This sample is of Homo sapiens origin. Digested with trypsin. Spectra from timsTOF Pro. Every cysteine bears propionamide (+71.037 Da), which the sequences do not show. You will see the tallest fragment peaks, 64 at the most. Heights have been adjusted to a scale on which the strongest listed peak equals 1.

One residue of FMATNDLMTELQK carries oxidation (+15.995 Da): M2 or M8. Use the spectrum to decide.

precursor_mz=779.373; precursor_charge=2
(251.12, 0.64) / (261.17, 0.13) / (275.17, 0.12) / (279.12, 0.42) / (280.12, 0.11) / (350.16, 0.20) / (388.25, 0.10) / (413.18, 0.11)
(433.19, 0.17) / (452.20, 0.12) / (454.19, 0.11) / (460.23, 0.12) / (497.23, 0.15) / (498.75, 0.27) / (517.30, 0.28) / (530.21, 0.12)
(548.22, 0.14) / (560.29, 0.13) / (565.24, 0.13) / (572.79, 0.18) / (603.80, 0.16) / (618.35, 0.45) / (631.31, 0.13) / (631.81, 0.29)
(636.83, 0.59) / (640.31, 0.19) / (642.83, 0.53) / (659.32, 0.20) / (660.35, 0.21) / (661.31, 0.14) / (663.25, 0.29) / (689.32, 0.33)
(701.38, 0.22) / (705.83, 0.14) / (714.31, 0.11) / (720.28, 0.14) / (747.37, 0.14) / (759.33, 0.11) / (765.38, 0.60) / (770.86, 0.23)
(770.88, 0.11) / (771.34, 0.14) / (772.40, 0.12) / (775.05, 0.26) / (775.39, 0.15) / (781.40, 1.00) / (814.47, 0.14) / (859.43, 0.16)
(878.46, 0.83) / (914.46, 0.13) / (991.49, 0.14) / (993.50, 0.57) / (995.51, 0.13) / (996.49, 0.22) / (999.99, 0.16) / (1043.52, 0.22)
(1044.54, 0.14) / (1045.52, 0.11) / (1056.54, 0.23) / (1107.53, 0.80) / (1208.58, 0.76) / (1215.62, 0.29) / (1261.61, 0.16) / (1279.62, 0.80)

The modification is located at M8, i.e. FMATNDLM(ox)TELQK. The ions y7 at 878.46, y9 at 1107.53 and y11 at 1279.62 fit M8 and not M2.

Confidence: 99%
Fragment matches: {"878.46": "y7", "1107.53": "y9", "1279.62": "y11", "1208.58": "y10", "251.12": "a2", "765.38": "y6", "993.50": "y8", "618.35": "y5", "279.12": "b2", "663.25": "b6-NH3", "1215.62": "y11-CH4SO", "517.30": "y4", "770.86": "parent-NH3 2+", "701.38": "y6-CH4SO", "350.16": "b3", "640.31": "y11 2+", "433.19": "b4-H2O", "1261.61": "y11-H2O", "705.83": "y12 2+", "548.22": "b5-NH3", "747.37": "y6-H2O", "814.47": "y7-CH4SO", "565.24": "b5", "631.31": "y11-H2O 2+", "275.17": "y2", "388.25": "y3"}